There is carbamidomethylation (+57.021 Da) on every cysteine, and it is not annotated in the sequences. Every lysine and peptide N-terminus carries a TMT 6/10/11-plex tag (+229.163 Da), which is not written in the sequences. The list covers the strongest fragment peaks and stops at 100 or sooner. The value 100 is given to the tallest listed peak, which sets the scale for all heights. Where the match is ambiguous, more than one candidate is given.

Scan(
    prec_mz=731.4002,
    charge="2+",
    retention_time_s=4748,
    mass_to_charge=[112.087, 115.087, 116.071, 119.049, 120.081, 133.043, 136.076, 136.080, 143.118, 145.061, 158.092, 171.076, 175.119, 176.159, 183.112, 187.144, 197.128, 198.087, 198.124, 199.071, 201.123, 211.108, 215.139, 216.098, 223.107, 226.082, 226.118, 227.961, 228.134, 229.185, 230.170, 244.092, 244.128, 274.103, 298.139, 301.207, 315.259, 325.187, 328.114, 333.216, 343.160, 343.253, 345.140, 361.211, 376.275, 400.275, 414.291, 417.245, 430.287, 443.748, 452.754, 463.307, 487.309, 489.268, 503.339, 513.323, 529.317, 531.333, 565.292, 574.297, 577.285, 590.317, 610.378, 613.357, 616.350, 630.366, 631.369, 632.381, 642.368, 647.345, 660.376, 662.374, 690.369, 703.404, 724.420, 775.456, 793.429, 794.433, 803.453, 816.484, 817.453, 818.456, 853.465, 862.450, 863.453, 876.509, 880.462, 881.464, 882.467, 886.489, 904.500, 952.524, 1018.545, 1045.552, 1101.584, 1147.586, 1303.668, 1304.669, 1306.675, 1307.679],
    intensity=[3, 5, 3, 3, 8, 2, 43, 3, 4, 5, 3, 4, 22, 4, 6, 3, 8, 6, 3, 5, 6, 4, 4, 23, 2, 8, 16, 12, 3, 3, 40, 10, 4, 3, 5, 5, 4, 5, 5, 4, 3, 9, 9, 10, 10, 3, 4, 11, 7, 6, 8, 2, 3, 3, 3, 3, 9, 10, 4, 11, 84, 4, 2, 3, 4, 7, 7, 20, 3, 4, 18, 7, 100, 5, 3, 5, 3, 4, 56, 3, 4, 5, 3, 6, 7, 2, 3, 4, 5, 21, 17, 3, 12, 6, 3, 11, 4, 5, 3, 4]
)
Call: MQTLINDIER - 90%
Mods: only the fixed ones
Molecular formula: C59[13C]4H109N16[15N]O20S
Calculated monoisotopic mass: 1460.7860 Da
Precursor error: -0.1 ppm
Explained intensity: 13%
Bonds covered: 7 of 9
Source protein: Rho-associated protein kinase (Rok, Q9U779)
Species: Drosophila melanogaster
Order taken from the database: N6-D7, I8-E9
Fragment ions: y1+ 175.119 | y3+ 417.245 | y9+ 1101.584 | b1+ 361.211 | b2+ 489.268 | b3+ 590.317 | b4+ 703.404 | b5+ 816.484 | b7+ 1045.552 | y1-NH3+ 158.092 | a1+ 333.216 | imm R-NH3 112.087 | tag ion 230.170

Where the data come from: The sample was obtained from Drosophila melanogaster. Experimental condition: material: embryos; time: 18-24 h after egg laying; extract: anti-HA immunoprecipitation; mixed conditions: BRWD3-HA IP and Oregon-R control IP, 3 replicates each. The peptides result from digestion with trypsin. Setup: Orbitrap Fusion, HCD.